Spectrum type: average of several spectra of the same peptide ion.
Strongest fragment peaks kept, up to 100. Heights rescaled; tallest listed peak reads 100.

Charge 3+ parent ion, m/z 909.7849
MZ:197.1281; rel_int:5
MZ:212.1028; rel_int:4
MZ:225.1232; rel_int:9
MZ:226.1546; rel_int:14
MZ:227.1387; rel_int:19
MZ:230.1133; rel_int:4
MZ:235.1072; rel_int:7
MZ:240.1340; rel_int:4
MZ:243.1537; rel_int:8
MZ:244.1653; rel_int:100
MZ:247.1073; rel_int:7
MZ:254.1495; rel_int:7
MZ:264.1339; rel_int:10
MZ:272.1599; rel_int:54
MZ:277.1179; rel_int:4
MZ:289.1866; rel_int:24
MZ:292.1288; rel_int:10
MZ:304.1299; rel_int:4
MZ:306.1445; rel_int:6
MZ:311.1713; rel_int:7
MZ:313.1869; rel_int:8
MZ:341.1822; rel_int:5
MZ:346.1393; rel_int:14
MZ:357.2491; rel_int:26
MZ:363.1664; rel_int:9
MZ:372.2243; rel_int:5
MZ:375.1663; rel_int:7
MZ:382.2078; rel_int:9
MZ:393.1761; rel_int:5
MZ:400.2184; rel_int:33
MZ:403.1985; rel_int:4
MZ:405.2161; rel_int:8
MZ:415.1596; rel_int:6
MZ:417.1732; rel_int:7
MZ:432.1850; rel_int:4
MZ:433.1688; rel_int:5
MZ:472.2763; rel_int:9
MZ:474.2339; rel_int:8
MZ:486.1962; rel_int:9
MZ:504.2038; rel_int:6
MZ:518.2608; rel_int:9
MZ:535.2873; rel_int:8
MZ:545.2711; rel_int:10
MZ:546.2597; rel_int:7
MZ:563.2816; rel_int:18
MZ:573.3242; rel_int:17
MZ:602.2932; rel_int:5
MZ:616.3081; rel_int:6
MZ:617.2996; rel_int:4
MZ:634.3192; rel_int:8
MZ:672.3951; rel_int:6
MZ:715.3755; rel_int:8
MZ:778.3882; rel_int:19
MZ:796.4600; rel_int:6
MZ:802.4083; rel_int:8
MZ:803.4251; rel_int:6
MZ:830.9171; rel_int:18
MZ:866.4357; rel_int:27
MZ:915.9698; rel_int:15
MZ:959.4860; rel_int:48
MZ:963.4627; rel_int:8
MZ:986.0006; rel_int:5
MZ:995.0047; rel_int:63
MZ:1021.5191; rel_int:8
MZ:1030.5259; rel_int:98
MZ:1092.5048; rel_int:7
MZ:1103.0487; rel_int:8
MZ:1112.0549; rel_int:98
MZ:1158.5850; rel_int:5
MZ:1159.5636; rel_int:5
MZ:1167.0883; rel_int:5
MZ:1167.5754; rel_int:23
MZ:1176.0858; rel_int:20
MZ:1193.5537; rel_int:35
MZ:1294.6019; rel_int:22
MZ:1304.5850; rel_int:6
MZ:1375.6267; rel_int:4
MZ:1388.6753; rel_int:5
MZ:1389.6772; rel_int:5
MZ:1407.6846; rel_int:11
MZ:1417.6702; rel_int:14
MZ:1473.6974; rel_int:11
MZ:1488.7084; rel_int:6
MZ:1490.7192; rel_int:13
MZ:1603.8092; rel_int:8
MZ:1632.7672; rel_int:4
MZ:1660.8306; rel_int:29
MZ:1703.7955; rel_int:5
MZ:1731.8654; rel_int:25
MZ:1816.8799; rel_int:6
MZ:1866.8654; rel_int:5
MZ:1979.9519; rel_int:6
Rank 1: SALQYAASVAGLM(+57.02)ITTECM(+57.02)VTDLPK, high
Modified residues: carbamidomethylation on M13 and carbamidomethylation on M19 | Calculated mass: 2726.3329 Da | Explained intensity: 38% | From protein: Chaperonin GroEL (groEL, P0A6F5) | Stretches of unproven order: S1-L3, A7-M13, C18-M19, P24-K25
Peak identities:
* 244.1653 = y2
* 357.2491 = y3
* 472.2763 = y4
* 573.3242 = y5
* 672.3951 = y6
* 963.4627 = y8
* 1092.5048 = y9
* 1193.5537 = y10
* 1294.6019 = y11
* 1407.6846 = y12
* 272.1599 = b3
* 400.2184 = b4
* 563.2816 = b5
* 634.3192 = b6
* 226.1546 = y2-H2O
* 227.1387 = y2-NH3
* 1389.6772 = y12-H2O
* 254.1495 = b3-H2O
* 382.2078 = b4-H2O
* 545.2711 = b5-H2O
* 546.2597 = b5-NH3
* 616.3081 = b6-H2O
* 372.2243 = a4
* 535.2873 = a5
* 212.1028 = internal-AAS-H2O
* 230.1133 = internal-AAS
* 306.1445 = internal-YAA
* 313.1869 = internal-ALQ
* 363.1664 = internal-QYA
* 393.1761 = internal-YAAS
* 403.1985 = internal-M(+57.02)IT
* 405.2161 = internal-LQY
* 504.2038 = internal-M(+57.02)VTD

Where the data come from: Taxonomy: Escherichia coli. Fragmented using HCD.